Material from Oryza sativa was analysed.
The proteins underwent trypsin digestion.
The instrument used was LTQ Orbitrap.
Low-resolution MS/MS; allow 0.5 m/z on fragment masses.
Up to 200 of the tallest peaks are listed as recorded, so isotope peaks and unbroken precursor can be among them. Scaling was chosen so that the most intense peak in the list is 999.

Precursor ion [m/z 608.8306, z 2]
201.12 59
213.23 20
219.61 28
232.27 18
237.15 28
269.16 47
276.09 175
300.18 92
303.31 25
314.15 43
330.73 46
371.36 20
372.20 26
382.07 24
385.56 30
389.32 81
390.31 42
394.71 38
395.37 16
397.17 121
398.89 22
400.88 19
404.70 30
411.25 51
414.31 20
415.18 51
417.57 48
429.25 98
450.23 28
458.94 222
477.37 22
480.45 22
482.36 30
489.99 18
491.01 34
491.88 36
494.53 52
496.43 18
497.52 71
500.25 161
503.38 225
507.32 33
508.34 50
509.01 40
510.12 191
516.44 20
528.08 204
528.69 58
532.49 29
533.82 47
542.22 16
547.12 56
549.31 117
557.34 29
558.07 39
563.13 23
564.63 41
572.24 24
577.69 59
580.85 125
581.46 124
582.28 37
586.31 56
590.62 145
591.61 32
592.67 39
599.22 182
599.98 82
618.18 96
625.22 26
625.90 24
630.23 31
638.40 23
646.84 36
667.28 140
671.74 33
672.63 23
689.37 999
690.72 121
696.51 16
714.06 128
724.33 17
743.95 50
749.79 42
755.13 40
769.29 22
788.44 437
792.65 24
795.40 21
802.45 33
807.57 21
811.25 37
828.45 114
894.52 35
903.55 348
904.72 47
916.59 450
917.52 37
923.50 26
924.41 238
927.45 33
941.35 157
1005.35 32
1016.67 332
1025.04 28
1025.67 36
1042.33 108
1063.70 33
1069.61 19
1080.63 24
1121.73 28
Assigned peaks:
201.12  b_2
276.09  y_2
314.15  b_3
372.20  y_3-NH3
389.32  y_3
411.25  b_4-H2O
429.25  b_4
503.38  y_4
528.08  b_5
581.46  b_6-H2O
582.28  b_6-H2O 13C
599.22  b_6
618.18  y_5
689.37  y_6
788.44  y_7
828.45  b_8
903.55  y_8
904.72  y_8 13C
923.50  b_9-H2O
924.41  b_9-NH3
941.35  b_9
1016.67  y_9
1042.33  b_10
Best hit: SLLDVADNLTR
Posterior probability: 0.99
Competing matches: n/a
Modified residues: none | Intensity explained: 48% | Protein: GrpE protein homolog (Os09g0284400, Q6EPR4) | Stretches of unproven order: S1-L2